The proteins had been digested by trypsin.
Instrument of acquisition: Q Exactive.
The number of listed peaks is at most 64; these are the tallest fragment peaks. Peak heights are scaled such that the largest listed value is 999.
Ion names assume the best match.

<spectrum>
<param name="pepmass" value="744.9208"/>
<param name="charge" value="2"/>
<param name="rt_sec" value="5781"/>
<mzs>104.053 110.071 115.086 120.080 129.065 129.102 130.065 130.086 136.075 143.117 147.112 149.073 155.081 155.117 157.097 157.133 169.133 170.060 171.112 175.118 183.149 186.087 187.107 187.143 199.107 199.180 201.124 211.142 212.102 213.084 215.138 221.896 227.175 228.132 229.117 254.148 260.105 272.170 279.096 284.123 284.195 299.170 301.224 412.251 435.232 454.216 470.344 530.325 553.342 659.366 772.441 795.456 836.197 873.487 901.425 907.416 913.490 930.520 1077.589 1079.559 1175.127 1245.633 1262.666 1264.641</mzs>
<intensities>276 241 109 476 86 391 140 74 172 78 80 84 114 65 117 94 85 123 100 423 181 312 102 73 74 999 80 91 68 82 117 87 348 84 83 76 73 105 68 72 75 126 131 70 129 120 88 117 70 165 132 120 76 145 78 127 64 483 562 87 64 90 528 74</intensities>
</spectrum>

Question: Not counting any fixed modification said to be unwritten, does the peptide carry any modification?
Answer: No, nothing to report.

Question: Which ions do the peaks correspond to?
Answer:
* 175.12 = y1
* 530.33 = y4
* 659.37 = y5
* 772.44 = y6
* 930.52 = y8
* 1077.59 = y9
* 1262.67 = y11
* 227.18 = b2
* 284.20 = b3
* 412.25 = b4
* 913.49 = y8-NH3
* 1245.63 = y11-NH3
* 199.18 = a2
* 143.12 = internal IG-CO
* 171.11 = internal IG
* 186.09 = internal GQ
* 187.14 = internal TI-CO
* 215.14 = internal TI
* 299.17 = internal IGQ
* 120.08 = F immonium

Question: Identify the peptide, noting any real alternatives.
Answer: LIGQFGTIEELLR
P(correct): 0.99
Other candidates: none in contention

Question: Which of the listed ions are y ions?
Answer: y1, y4, y5, y6, y8, y9 and y11.

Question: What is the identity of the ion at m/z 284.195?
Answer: mz=284.195; ion=b3; description=the first 3 residues (LIG), charge 1+

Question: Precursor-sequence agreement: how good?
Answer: Error -5.2 ppm vs. calculated m/z 744.9247.